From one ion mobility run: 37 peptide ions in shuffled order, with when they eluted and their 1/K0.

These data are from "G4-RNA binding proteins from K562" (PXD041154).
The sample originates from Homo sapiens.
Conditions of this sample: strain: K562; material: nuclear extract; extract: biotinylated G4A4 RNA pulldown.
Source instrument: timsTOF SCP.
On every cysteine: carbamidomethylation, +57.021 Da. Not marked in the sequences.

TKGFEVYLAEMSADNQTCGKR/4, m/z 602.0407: 28.1 min, 1/K0 0.832
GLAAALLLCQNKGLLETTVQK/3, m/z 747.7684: 34.4 min, 1/K0 1.009
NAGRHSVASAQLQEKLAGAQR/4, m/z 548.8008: 14.0 min, 1/K0 0.861
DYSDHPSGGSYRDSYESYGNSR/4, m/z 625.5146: 15.9 min, 1/K0 0.888
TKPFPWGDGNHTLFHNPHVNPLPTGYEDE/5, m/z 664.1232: 29.3 min, 1/K0 0.907
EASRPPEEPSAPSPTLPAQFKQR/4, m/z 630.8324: 20.0 min, 1/K0 0.964
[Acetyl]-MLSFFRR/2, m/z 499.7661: 39.8 min, 1/K0 0.834
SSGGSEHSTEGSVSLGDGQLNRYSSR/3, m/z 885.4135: 17.3 min, 1/K0 1.061
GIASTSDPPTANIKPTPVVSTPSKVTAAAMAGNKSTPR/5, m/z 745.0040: 21.1 min, 1/K0 1.008
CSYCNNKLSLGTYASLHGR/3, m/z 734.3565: 20.9 min, 1/K0 1.005
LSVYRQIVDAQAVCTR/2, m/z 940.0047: 24.9 min, 1/K0 1.119
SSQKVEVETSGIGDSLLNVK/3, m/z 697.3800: 26.7 min, 1/K0 0.972
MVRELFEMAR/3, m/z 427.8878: 25.9 min, 1/K0 0.763
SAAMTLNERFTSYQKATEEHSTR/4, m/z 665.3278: 20.7 min, 1/K0 0.888
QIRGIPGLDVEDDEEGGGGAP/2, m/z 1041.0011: 30.1 min, 1/K0 1.131
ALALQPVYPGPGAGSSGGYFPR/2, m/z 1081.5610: 32.3 min, 1/K0 1.183
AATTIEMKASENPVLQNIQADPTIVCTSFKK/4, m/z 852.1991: 31.6 min, 1/K0 1.065
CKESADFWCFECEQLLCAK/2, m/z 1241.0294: 35.6 min, 1/K0 1.255
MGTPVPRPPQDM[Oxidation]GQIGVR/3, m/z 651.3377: 18.6 min, 1/K0 0.836
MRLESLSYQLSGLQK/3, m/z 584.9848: 29.1 min, 1/K0 0.832
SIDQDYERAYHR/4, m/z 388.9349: 15.3 min, 1/K0 0.705
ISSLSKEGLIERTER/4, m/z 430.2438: 16.9 min, 1/K0 0.767
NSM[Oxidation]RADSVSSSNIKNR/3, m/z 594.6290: 7.5 min, 1/K0 0.880
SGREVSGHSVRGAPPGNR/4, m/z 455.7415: 6.7 min, 1/K0 0.788
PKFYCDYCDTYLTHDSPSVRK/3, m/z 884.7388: 20.9 min, 1/K0 1.022
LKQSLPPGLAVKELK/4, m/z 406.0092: 19.8 min, 1/K0 0.764
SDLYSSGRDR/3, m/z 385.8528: 9.7 min, 1/K0 0.709
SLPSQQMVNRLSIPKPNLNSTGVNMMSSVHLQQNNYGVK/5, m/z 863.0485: 31.2 min, 1/K0 1.059
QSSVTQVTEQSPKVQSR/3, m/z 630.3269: 13.3 min, 1/K0 0.899
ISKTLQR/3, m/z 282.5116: 6.9 min, 1/K0 0.653
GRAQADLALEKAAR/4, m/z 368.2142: 13.3 min, 1/K0 0.742
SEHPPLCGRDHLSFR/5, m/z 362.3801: 15.7 min, 1/K0 0.714
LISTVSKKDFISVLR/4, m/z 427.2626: 25.3 min, 1/K0 0.793
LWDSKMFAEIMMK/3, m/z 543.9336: 39.4 min, 1/K0 0.813
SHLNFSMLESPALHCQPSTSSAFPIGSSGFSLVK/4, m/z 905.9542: 37.0 min, 1/K0 1.115
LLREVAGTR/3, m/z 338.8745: 11.7 min, 1/K0 0.681
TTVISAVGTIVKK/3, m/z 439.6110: 23.9 min, 1/K0 0.775